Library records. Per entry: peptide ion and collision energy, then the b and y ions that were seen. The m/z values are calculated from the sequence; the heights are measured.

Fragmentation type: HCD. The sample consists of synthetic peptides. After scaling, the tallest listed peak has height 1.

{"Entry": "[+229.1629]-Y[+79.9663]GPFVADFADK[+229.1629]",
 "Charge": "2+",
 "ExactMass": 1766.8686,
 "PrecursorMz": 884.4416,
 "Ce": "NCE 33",
 "peaks": [[376.276,1.00,"y1"],[473.200,0.36,"b1"],[491.303,0.16,"y2"],[530.221,0.17,"b2"],[562.340,0.14,"y3"],[619.835,0.01,"y9^2"],[709.408,0.55,"y4"],[774.343,0.16,"b4"],[824.435,0.16,"y5"],[873.411,0.27,"b5"],[895.472,0.32,"y6"],[944.448,0.13,"b6"],[994.541,0.09,"y7"],[1059.475,0.37,"b7"],[1141.609,0.02,"y8"],[1206.543,0.05,"b8"],[1238.662,0.08,"y9"],[1277.581,0.05,"b9"],[1295.683,0.15,"y10"],[1392.607,0.28,"b10"]]}

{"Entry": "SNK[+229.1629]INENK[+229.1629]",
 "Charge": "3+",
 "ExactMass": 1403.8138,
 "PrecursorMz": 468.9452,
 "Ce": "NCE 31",
 "peaks": [[202.082,0.24,"b2"],[280.174,0.32,"b3^2"],[376.276,0.58,"y1"],[458.258,0.08,"b6^2"],[490.319,0.63,"y2"],[559.340,1.00,"b3"],[602.377,0.14,"y6^2"],[619.361,0.54,"y3"],[672.424,0.19,"b4"],[733.404,0.65,"y4"],[846.488,0.05,"y5"]]}

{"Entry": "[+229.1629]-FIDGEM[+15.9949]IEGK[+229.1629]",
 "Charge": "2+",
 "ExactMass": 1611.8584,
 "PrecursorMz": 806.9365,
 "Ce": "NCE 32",
 "peaks": [[376.276,0.15,"y1"],[377.239,0.53,"b1"],[433.297,0.52,"y2"],[490.323,0.25,"b2"],[562.340,0.27,"y3"],[605.350,1.00,"b3"],[662.371,0.08,"b4"],[675.424,0.15,"y4"],[791.414,0.29,"b5"],[822.459,0.04,"y5"],[938.449,0.06,"b6"],[1008.523,0.16,"y7"],[1051.533,0.03,"b7"],[1123.550,0.06,"y8"],[1180.576,0.05,"b8"],[1236.634,0.04,"y9"],[1237.597,0.05,"b9"]]}

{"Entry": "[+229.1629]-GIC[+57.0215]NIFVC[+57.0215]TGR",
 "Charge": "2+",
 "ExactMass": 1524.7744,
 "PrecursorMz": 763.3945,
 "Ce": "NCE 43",
 "peaks": [[175.119,0.47,"y1"],[232.140,0.13,"y2"],[287.192,0.60,"b1"],[333.188,0.12,"y3"],[400.276,0.35,"b2"],[493.219,0.15,"y4"],[560.306,0.30,"b3"],[592.287,0.09,"y5"],[674.349,1.00,"b4"],[739.356,0.13,"y6"],[787.433,0.42,"b5"],[852.440,0.06,"y7"],[934.502,0.20,"b6"],[966.483,0.06,"y8"],[1033.570,0.04,"b7"],[1126.513,0.07,"y9"]]}

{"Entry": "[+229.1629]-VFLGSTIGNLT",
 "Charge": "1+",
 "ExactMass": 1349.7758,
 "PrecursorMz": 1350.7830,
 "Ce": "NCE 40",
 "peaks": [[329.239,1.00,"b1"],[476.307,0.66,"b2"],[589.391,0.20,"b3"],[646.413,0.20,"b4"],[733.445,0.16,"b5"],[834.492,0.06,"b6"],[1004.598,0.01,"b8"]]}

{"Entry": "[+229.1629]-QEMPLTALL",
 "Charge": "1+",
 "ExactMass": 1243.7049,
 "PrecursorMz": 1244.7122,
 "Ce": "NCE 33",
 "peaks": [[245.186,0.02,"y2"],[358.229,0.24,"b1"],[487.271,0.86,"b2"],[618.312,1.00,"b3"],[627.408,0.08,"y6"],[715.365,0.16,"b4"],[758.448,0.01,"y7"],[828.449,0.28,"b5"],[929.496,0.31,"b6"],[1000.534,0.30,"b7"],[1113.618,0.20,"b8"]]}

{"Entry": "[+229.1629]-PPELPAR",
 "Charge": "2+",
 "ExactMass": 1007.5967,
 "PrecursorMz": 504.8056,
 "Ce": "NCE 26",
 "peaks": [[175.119,0.63,"y1"],[327.223,0.03,"b1"],[343.209,0.10,"y3"],[456.293,1.00,"y4"],[553.318,0.91,"b3"],[666.402,0.43,"b4"],[682.388,0.22,"y6"],[834.492,0.32,"b6"]]}